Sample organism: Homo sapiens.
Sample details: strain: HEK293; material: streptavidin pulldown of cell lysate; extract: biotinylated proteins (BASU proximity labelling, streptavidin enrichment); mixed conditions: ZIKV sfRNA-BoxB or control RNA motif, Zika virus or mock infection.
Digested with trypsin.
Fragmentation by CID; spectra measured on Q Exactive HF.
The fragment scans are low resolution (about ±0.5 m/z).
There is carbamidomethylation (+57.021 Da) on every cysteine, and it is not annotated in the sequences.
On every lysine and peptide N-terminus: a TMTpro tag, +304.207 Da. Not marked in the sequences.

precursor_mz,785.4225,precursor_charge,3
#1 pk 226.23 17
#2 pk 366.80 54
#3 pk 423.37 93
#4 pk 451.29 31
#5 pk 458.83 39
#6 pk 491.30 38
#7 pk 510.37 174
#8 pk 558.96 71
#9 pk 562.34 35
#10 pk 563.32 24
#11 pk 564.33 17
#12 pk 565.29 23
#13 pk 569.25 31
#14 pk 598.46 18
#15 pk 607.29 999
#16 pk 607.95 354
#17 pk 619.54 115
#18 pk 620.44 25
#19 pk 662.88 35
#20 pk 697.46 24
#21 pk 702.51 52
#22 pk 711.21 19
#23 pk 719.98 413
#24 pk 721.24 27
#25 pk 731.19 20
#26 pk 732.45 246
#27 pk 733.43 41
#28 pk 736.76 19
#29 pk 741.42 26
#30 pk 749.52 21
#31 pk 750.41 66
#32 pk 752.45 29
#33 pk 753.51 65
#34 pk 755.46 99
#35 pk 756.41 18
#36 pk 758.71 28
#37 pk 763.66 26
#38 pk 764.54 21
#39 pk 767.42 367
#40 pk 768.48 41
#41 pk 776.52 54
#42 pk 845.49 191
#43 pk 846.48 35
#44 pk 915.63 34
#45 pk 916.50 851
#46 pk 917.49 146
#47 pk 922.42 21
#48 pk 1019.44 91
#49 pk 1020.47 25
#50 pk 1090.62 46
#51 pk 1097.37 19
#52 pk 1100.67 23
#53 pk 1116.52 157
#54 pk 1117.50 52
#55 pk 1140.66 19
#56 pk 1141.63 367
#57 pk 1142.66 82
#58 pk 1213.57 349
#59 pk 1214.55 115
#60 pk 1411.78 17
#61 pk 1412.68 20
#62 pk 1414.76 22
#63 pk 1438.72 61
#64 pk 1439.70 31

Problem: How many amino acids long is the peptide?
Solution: Peptide length = 19 residues.

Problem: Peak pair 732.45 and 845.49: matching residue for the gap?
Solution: The distance between the peaks is 113.04, which fits the residue mass of leucine or isoleucine (L/I), 113.08.

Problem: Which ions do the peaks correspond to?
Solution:
m/z 569.25: y_4
m/z 697.46: y_5
m/z 922.42: y_7
m/z 1019.44: y_8
m/z 510.37: y_8++
m/z 1116.52: y_9
m/z 558.96: y_9++
m/z 1213.57: y_10
m/z 607.29: y_10++
m/z 1438.72: y_12
m/z 719.98: y_12++
m/z 755.46: y_13++
m/z 562.34: b_3
m/z 732.45: b_5
m/z 845.49: b_6
m/z 423.37: b_6++
m/z 916.50: b_7
m/z 1141.63: b_9
m/z 1090.62: b_18++
m/z 1414.76: b_12-H2O
m/z 733.43: b_5 M+1
m/z 846.48: b_6 M+1
m/z 917.49: b_7 M+1
m/z 1020.47: y_8 M+1
m/z 1117.50: y_9 M+1
m/z 1142.66: b_9 M+1
m/z 1214.55: y_10 M+1
m/z 1439.70: y_12 M+1

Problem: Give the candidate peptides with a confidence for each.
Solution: GAEGILAPQPPPPQQHQER [very strong]

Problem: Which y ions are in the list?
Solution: y4, y5, y7, y8, y9, y10, y12 and y13.

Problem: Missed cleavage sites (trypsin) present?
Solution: No site was missed.